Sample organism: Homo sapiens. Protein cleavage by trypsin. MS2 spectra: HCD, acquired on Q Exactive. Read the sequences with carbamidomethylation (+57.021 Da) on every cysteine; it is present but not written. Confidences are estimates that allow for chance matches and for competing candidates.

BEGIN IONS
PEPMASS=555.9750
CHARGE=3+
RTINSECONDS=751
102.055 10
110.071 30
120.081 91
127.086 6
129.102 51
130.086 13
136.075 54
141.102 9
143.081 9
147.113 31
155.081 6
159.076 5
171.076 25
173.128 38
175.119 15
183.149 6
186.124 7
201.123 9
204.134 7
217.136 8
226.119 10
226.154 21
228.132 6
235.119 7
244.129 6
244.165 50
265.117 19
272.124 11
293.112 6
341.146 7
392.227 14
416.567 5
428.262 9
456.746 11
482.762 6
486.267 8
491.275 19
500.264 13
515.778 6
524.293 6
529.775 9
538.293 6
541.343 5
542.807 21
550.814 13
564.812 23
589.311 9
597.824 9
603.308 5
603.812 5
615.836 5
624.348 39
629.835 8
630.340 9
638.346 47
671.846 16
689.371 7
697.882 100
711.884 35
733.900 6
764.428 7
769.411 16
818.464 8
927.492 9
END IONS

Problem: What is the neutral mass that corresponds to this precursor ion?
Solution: The calculation (m/z − 1.00728) × 3 returns 1664.903 Da.

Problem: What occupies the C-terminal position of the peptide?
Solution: Lysine (K).

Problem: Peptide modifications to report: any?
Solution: No, there is none to report.

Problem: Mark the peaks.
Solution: {"110.071": "immonium H", "120.081": "immonium F", "129.102": "y1-H2O", "130.086": "y1-NH3", "147.113": "y1", "173.128": "a2", "201.123": "b2", "226.154": "y2-H2O", "244.165": "y2", "482.762": "b8-NH3++", "491.275": "b8++", "564.812": "b9++", "629.835": "b10-NH3++", "630.340": "b10-NH3++ M+1", "638.346": "b10++", "711.884": "b11++"}

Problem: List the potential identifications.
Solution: SLPHRRPHFFFPK - confident

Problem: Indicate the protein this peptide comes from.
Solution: Clusterin (CLU, P10909), residues 210 to 222.

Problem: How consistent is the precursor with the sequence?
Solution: Since the calculated m/z is 555.9757, the error works out to -1.2 ppm.